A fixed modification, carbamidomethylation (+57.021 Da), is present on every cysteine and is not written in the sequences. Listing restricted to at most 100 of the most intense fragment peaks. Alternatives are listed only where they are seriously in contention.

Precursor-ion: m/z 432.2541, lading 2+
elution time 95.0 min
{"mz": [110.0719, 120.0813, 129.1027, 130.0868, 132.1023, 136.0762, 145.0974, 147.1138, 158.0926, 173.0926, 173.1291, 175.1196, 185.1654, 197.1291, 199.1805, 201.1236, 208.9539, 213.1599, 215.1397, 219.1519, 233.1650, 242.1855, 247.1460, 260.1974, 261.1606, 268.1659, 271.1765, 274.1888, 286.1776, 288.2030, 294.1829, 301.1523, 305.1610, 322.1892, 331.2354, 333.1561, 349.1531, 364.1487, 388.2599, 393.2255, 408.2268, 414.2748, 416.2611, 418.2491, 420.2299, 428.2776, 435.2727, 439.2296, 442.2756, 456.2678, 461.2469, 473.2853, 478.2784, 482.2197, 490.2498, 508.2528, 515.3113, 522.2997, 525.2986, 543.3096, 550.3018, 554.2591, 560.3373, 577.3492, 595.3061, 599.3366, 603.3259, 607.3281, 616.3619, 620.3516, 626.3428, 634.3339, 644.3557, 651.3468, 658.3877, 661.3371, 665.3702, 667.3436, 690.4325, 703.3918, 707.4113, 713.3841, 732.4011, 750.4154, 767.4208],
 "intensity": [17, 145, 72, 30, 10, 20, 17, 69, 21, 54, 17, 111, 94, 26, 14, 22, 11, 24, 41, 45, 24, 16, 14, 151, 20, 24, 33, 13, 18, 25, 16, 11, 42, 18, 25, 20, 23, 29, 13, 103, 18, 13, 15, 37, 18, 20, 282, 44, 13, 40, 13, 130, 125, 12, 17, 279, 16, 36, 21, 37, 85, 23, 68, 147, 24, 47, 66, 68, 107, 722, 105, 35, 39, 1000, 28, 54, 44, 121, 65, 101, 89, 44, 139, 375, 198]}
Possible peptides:
- IVTDFLR, very high, 99%
Mods: none; Elemental formula: C40H66N10O11; Calculated monoisotopic mass: 862.4913 Da; Error: +2.8 ppm; Matched intensity: 37%; Cleavages seen: 6 of 6; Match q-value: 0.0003; Source protein: Putative replication factor C subunit 2 (BN1205_060100, B9PVV7); Position in protein: 268-274; Taxon: Toxoplasma gondii; Precursor neutral mass: 862.494 Da
Annotation: 120.0813 (immonium F), 158.0926 (y(1)-NH3), 175.1196 (y(1)), 185.1654 (a(2)), 213.1599 (b(2)), 271.1765 (y(2)-NH3), 288.2030 (y(2)), 364.1487 (internal TDF), 418.2491 (y(3)-NH3), 435.2727 (y(3)), 550.3018 (y(4)), 651.3468 (y(5)), 732.4011 (y(6)-H2O), 750.4154 (y(6))

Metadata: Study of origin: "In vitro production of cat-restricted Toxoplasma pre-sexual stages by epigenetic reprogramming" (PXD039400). Species listed for the study: Homo sapiens and Toxoplasma gondii RH. Sample details: strain: RH AP2XII-1 mAID / AP2XI-2 mAID; material: infected human foreskin fibroblast cells; genotype: AP2XII-1 and AP2XI-2 conditional double knockdown (auxin-inducible degron); treatment: indole-3-acetic acid (AP2 depletion); time: 48 h; medium: DMEM with 10% fetal bovine serum. Protease used: trypsin. Acquisition instrument: Q Exactive HF.